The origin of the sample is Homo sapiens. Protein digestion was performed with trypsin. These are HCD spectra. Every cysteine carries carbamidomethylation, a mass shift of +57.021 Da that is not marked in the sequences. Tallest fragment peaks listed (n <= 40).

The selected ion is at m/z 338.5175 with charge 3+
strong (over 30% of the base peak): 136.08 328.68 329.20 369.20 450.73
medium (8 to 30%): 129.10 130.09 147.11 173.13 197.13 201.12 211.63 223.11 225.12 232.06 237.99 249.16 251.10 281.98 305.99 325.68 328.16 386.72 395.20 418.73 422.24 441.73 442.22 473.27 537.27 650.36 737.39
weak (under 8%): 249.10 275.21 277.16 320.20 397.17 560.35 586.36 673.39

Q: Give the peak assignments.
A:
ion	m/z
y1-H2O	129.10
y1-NH3	130.09
imm Y	136.08
y1	147.11
internal-SL-CO	173.13
internal-SL	201.12
y3^2	211.63
internal-YS-CO	223.11
a2	249.16
internal-YS	251.10
y2	275.21
b2	277.16
y5^2	325.68
y6^2	369.20
y7-CH4SO^2	418.73
y3	422.24
y7-H2O^2	441.73
y7-NH3^2	442.22
y7^2	450.73
y4-CH4SO	473.27
y4	537.27
y5-CH4SO	586.36
y5	650.36
y6-CH4SO	673.39
y6	737.39

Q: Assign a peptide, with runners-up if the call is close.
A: IYSLDM(+15.99)KK
Assignment confidence: near certain, 99%
Alternative assignments: n/a

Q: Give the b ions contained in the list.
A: b2.